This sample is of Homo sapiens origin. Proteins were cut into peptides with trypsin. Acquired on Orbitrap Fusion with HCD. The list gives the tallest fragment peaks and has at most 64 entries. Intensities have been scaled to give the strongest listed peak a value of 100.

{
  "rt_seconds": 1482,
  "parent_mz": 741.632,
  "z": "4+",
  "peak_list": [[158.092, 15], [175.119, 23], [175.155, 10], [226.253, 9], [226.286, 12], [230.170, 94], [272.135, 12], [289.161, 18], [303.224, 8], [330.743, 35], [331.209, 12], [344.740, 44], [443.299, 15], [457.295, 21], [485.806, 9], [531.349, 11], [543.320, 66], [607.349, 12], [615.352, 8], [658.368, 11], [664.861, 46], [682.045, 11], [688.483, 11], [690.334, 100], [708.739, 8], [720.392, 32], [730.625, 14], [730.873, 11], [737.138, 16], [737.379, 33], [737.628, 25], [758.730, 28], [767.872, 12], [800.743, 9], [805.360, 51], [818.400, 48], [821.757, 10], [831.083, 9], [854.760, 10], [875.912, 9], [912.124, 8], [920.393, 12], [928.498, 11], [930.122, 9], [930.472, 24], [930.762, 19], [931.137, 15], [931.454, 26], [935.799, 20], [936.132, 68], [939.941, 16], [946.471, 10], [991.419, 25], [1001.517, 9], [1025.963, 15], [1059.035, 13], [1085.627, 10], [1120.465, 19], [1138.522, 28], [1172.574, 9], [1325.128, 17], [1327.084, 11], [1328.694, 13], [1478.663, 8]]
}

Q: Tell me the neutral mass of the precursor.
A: 2962.499 Da, which is the difference m/z − 1.00728 multiplied by 4.

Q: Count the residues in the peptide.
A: Residues: 22.

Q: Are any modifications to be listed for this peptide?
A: Yes. What should be reported: a TMT 6/10/11-plex tag on the N-terminus, a TMT 6/10/11-plex tag on K2, a TMT 6/10/11-plex tag on K11 and carbamidomethylation on C17.

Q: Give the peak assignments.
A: y1 (175.119), y3 (289.161), y7 (690.334), y8 (805.360), y9 (920.393), y10 (991.419), y11 (1120.465), y13²⁺ (767.872), y14²⁺ (818.400), y15²⁺ (875.912), y16²⁺ (939.941), y18²⁺ (1025.963), y20²⁺ (1138.522), b2²⁺ (344.740), b4²⁺ (457.295), b5²⁺ (485.806), b6 (1085.627), b6²⁺ (543.320), b7²⁺ (607.349), b8²⁺ (664.861), b11³⁺ (615.352), b12³⁺ (658.368), b13³⁺ (682.045), b14³⁺ (720.392), b15³⁺ (758.730), b17³⁺ (831.083), b18³⁺ (854.760), b21³⁺ (930.472), y1-NH3 (158.092), y3-NH3 (272.135), a1 (303.224), precursor-NH3⁴⁺ (737.379), tag ion (230.170), precursor-NH3⁴⁺ M+1 (737.628)

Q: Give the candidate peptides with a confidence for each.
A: [+229.1629]-TK[+229.1629]PQGDQDTGK[+229.1629]EADDGC[+57.0215]ALGGR
Est. probability: 0.99

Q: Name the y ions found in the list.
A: y1, y3, y7, y8, y9, y10, y11, y13, y14, y15, y16, y18 and y20.

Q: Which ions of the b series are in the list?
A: b2, b4, b5, b6, b7, b8, b11, b12, b13, b14, b15, b17, b18 and b21.